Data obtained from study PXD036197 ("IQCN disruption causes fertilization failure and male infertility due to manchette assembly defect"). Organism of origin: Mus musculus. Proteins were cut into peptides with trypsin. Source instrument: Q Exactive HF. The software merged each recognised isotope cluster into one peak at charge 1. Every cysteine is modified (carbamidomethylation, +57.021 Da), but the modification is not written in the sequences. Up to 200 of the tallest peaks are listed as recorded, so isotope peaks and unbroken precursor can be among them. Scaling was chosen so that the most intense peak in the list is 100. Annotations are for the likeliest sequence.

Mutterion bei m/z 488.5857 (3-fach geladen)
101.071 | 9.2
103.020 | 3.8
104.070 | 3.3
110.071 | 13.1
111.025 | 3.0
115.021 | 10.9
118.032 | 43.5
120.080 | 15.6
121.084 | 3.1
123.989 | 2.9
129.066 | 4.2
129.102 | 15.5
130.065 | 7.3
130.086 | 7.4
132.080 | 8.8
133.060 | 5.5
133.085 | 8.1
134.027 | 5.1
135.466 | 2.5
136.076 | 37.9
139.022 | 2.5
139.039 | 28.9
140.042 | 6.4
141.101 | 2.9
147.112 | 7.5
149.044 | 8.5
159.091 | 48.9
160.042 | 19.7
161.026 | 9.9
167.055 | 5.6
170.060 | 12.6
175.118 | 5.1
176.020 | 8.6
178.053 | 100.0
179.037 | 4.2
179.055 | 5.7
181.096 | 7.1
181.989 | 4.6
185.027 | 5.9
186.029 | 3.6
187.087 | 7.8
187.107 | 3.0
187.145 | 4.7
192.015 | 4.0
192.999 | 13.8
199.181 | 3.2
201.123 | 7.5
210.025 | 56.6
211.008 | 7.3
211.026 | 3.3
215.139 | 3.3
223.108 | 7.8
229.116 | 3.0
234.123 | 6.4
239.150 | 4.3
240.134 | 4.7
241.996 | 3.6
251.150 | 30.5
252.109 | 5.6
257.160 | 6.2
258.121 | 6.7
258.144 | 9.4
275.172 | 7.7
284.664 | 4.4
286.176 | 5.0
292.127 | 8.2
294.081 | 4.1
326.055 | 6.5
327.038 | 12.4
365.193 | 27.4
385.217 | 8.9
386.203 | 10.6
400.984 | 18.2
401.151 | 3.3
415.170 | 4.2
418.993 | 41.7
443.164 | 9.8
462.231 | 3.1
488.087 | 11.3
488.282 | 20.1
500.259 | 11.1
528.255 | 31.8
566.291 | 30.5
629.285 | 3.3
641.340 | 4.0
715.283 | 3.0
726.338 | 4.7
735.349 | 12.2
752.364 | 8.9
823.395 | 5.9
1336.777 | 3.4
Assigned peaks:
147.112 → y1 +K
275.172 → y2 +Q
566.291 → y4 +YQ
752.364 → y5 +W
251.150 → b2 +IH
365.193 → b3 +N
528.255 → b4 +Y
641.340 → b5 +L
129.102 → y1-H2O
130.086 → y1-NH3
257.160 → y2-H2O
258.144 → y2-NH3
385.217 → y3-H2O
386.203 → y3-NH3
735.349 → y5-NH3
500.259 → a4
415.170 → internal-HNY
462.231 → internal-NYLA
101.071 → imm(Q)
110.071 → imm(H)
136.076 → imm(Y)
159.091 → imm(W)
Proposed sequence: IHNYLAWYQQK (very high)
Calculated monoisotopic mass: 1462.7357 Da; Share of listed intensity explained: 33%; Bonds covered: 8 of 10; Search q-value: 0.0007; Precursor neutral mass: 1462.735 Da